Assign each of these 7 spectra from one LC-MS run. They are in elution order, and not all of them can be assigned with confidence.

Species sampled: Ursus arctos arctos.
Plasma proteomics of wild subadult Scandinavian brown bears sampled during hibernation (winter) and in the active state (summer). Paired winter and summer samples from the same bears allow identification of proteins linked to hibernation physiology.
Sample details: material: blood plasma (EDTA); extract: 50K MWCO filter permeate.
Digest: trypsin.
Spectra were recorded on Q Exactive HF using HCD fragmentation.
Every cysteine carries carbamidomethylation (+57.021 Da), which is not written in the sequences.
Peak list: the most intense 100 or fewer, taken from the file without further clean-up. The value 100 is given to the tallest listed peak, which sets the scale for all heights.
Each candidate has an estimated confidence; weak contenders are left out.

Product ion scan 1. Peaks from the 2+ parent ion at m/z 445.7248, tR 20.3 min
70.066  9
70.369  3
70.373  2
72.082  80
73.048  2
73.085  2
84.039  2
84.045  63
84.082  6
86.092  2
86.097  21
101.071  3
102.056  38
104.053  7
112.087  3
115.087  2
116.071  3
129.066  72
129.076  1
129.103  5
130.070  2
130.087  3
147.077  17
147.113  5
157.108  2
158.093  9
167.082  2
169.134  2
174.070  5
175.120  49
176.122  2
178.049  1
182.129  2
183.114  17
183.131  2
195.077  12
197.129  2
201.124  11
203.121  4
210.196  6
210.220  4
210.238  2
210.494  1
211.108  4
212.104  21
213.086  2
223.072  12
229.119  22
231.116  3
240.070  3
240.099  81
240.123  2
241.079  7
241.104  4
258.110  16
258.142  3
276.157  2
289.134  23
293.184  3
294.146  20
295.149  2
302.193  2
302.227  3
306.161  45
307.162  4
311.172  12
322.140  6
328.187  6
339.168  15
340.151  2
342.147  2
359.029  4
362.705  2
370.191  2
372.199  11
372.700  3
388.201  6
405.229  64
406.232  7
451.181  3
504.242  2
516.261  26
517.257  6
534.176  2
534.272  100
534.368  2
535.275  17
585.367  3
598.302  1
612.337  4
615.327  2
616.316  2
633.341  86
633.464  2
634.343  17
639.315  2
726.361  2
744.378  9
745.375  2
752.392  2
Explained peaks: immonium V (72.082) | immonium V 13C (73.085) | immonium E-H2O (84.045) | immonium Q (101.071) | a1 (102.056) | immonium M (104.053) | immonium R-NH3 (112.087) | y1-H2O (157.108) | y1-NH3 (158.093) | y1 (175.120) | y1 13C (176.122) | int. VE-CO (201.124) | int. VM-CO (203.121) | int. VE-H2O (211.108) | int. VE (229.119) | int. VM (231.116) | b2-H2O (240.099) | b2-H2O 13C (241.104) | b2 (258.110) | y2-NH3 (289.134) | y2 (306.161) | y2 13C (307.162) | int. VEV (328.187) | b3-H2O (339.168) | b3-NH3 (340.151) | y6-H2O++ (372.199) | y6-H2O++ 13C (372.700) | y3-NH3 (388.201) | y3 (405.229) | y3 13C (406.232) | y4-H2O (516.261) | y4 (534.272) | y4 13C (535.275) | y5-H2O (615.327) | y5-NH3 (616.316) | y5 (633.341) | y5 13C (634.343) | y6-NH3 (744.378) | y6-NH3 13C (745.375)
Sequence: EQVEVMR - very likely
Chemical formula: C36H63N11O13S | Theoretical neutral mass: 889.4328 Da

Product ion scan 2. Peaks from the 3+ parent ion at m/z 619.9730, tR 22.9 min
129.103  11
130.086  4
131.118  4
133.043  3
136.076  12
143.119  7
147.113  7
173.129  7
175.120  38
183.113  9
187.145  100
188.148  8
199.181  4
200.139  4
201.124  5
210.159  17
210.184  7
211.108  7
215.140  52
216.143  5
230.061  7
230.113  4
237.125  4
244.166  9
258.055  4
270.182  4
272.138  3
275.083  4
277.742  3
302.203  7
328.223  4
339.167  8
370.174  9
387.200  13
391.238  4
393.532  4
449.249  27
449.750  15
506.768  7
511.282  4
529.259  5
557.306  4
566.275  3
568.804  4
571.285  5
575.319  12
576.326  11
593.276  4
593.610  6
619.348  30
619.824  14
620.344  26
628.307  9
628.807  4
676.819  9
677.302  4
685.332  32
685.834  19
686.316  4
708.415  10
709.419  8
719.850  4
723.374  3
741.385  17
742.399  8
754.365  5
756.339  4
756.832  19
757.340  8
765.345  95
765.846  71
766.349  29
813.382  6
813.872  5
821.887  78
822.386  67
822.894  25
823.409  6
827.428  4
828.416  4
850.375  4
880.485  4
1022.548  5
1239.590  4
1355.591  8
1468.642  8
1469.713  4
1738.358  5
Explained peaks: no assignments
Sequence: not identified

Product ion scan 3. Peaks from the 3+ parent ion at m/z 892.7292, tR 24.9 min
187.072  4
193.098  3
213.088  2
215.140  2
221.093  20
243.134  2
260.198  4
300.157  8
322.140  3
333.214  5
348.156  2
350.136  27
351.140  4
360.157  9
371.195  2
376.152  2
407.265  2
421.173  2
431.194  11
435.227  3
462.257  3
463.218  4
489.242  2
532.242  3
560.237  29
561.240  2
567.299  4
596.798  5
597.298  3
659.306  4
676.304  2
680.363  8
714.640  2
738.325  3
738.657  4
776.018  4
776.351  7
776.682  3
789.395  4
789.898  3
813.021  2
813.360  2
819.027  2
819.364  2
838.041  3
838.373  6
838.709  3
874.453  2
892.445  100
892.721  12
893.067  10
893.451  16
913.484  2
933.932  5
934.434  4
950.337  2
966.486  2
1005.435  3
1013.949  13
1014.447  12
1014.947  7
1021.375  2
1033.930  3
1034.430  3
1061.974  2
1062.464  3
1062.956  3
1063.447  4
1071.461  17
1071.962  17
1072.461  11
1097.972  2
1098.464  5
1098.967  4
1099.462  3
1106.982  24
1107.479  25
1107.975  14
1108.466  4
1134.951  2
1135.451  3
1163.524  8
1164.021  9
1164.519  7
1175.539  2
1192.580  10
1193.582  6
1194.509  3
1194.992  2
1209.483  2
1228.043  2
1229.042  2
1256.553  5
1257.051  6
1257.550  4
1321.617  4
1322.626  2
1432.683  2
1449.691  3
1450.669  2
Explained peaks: no assignments
Sequence: not identified

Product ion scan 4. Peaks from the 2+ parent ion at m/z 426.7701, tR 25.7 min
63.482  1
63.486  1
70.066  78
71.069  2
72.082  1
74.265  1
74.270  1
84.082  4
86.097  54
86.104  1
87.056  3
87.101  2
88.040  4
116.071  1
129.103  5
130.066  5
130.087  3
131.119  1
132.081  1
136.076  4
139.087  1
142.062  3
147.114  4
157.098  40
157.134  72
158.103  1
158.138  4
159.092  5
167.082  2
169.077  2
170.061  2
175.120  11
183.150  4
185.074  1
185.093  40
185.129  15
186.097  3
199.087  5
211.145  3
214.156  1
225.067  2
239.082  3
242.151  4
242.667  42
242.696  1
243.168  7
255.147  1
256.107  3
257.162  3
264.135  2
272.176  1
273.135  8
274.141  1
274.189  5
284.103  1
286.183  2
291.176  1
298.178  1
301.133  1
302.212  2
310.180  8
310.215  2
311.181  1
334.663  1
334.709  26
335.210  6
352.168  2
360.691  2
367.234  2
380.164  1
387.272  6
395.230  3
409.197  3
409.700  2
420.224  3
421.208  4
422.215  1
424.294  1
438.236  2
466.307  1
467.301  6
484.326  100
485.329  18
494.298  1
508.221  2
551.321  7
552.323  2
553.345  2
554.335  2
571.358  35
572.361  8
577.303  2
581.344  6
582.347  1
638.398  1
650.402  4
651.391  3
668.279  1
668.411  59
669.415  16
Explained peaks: immonium P (70.066) | immonium P 13C (71.069) | immonium V (72.082) | immonium L/I (86.097) | immonium L/I 13C (87.101) | int. PS-CO (157.098) | a2 (157.134) | int. PS-CO 13C (158.103) | a2 13C (158.138) | int. PS-H2O (167.082) | y1 (175.120) | int. LP-CO (183.150) | int. PS (185.093) | b2 (185.129) | int. PS 13C (186.097) | int. LP (211.145) | y4++ (242.667) | y4++ 13C (243.168) | y2-NH3 (257.162) | y2 (274.189) | y5++ (286.183) | int. LPS (298.178) | int. PIV (310.215) | y6++ (334.709) | y6++ 13C (335.210) | y3 (387.272) | int. LPSP (395.230) | y4-NH3 (467.301) | y4 (484.326) | y4 13C (485.329) | int. PSPIV (494.298) | y5-H2O (553.345) | y5-NH3 (554.335) | y5 (571.358) | y5 13C (572.361) | y6-H2O (650.402) | y6-NH3 (651.391) | y6 (668.411) | y6 13C (669.415)
Sequence: ALPSPIVR - very likely
Chemical formula: C39H69N11O10 | Theoretical neutral mass: 851.5229 Da

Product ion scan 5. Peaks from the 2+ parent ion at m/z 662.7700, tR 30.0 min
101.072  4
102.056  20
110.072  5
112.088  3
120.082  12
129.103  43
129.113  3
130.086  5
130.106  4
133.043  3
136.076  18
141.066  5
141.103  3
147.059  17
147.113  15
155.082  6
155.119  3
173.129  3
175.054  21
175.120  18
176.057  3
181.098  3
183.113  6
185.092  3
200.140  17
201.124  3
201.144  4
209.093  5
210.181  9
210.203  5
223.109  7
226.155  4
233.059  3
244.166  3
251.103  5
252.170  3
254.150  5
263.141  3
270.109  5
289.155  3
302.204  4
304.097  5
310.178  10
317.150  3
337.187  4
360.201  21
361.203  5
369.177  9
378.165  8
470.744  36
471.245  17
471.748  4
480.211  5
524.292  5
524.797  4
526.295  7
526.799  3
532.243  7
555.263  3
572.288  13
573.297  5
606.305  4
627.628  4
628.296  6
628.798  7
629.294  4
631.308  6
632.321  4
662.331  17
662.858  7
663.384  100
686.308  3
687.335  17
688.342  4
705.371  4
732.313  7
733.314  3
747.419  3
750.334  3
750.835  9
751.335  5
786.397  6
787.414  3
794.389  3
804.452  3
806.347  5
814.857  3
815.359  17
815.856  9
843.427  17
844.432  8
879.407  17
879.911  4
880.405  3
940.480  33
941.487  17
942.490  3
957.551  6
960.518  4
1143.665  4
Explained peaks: no assignments
Sequence: unidentified

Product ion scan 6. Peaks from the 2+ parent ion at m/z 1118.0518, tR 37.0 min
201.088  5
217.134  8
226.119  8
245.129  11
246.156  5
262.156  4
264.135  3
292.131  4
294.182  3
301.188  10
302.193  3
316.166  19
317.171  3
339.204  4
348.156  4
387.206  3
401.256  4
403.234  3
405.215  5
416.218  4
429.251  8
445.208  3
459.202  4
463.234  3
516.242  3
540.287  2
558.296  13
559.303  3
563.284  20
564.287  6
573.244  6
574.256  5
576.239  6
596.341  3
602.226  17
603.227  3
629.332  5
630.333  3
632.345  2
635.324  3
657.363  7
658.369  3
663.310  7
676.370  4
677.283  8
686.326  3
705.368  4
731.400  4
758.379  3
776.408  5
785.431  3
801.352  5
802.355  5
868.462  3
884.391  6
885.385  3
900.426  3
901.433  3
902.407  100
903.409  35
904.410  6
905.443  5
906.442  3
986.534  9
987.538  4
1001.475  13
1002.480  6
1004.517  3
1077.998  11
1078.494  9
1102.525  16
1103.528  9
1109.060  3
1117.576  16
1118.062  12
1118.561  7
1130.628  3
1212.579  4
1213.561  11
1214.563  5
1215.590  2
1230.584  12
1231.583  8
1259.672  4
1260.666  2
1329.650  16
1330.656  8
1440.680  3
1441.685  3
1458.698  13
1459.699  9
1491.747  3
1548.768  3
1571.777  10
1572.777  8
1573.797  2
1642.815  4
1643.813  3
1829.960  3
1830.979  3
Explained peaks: no assignments
Sequence: no confident match
Part of the spectrum fits: AEFPFALEVQTVPQTCDGPK, 2+, precursor 1117.55. Ions: b2 (201.088) | y3 (301.188) | b3 (348.156) | b4 (445.208) | b6 (663.310) | y8 (902.407) | b8 (905.443) | y9 (1001.475) | y10 (1102.525) | y11 (1230.584) | y12 (1329.650) | y13 (1458.698) | y14 (1571.777) | y15 (1642.815)

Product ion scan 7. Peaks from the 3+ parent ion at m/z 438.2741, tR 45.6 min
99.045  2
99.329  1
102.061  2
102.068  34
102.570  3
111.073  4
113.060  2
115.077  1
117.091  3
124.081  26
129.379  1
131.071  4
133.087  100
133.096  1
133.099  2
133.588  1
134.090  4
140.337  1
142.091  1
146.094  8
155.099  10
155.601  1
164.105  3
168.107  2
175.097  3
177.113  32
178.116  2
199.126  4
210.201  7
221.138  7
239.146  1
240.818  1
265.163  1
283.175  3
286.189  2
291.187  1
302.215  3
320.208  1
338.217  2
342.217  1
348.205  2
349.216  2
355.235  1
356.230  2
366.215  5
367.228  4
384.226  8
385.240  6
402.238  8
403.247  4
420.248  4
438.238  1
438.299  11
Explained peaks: no assignments
Sequence: unidentified